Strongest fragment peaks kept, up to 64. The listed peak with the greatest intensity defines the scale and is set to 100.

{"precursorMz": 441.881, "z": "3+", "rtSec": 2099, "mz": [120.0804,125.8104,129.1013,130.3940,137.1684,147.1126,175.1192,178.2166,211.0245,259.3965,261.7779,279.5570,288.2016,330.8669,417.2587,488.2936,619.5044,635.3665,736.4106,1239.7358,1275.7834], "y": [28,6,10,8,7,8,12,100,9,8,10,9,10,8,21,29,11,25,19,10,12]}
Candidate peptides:
  QGGESETFAK(+114.04)R	0.99
PTMs: a diglycine remnant of ubiquitin on K10 | Formula: C54H86N18O21 | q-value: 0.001 | Neutral mass: 1322.621 Da | Residues whose order the peaks leave open: Q1-E6
Ions assigned:
120.08,imm F
175.12,y1
417.26,y2
488.29,y3
635.37,y4
736.41,y5

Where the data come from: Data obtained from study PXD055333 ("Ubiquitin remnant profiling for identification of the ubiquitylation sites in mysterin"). Species of origin: Homo sapiens. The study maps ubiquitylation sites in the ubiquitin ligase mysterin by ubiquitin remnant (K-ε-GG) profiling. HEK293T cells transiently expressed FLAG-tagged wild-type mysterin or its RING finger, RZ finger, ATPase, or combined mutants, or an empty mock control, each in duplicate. Recorded for this sample: strain: HEK293T; material: cells; genotype: mysterin RING finger mutant (H4014N) overexpression; extract: K-ε-GG ubiquitin remnant peptide enrichment. Proteins were cut into peptides with trypsin. MS instrument: Orbitrap Fusion Lumos | fragmentation: HCD.